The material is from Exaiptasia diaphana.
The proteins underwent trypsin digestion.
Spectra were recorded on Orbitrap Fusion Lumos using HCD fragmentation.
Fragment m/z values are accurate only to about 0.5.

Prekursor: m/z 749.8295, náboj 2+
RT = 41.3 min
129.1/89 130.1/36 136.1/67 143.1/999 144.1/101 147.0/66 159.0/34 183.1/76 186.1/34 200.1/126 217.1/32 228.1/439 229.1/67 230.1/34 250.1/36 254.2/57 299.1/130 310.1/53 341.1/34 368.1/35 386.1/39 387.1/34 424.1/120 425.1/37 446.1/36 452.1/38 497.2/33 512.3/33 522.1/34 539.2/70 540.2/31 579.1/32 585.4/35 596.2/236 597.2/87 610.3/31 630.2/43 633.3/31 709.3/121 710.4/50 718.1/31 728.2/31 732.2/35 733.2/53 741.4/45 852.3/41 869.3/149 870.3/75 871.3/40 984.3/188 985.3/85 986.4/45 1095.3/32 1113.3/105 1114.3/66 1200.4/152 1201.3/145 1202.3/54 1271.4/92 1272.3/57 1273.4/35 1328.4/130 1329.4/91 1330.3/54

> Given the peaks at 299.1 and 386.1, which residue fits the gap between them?
The spacing comes out at 87.0. That corresponds to serine (S), residue mass 87.0.

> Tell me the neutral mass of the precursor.
The expression (m/z − 1.00728) × 2 evaluates to 1497.644 Da.

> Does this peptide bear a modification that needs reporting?
Yes; carbamidomethylation on the N-terminus and carbamidomethylation on C7.

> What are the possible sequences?
(+57.02)-LGASEDC(+57.02)LGDNYK
Confidence: probable, 85%
Other candidates: none of these - outside chance, 15%

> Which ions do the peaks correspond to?
- y1, 147.0
- y2, 310.1
- y3, 424.1
- y4, 539.2
- y5, 596.2
- y6, 709.3
- y7, 869.3
- y8, 984.3
- y9, 1113.3
- y10, 1200.4
- y11, 1271.4
- y12, 1328.4
- b2, 228.1
- b3, 299.1
- b4, 386.1
- b6, 630.2
- y1-H2O, 129.1
- y4-NH3, 522.1
- y5-NH3, 579.1
- y7-NH3, 852.3
- y9-H2O, 1095.3
- b4-H2O, 368.1
- b5-H2O, 497.2
- a1, 143.1
- a2, 200.1
- Imm-Y, 136.1
- y3 isotope, 425.1
- y4 isotope, 540.2
- y5 isotope, 597.2
- y6 isotope, 710.4
- y7 isotope, 870.3
- y8 isotope, 985.3
- y9 isotope, 1114.3
- y10 isotope, 1201.3
- y11 isotope, 1272.3
- y12 isotope, 1329.4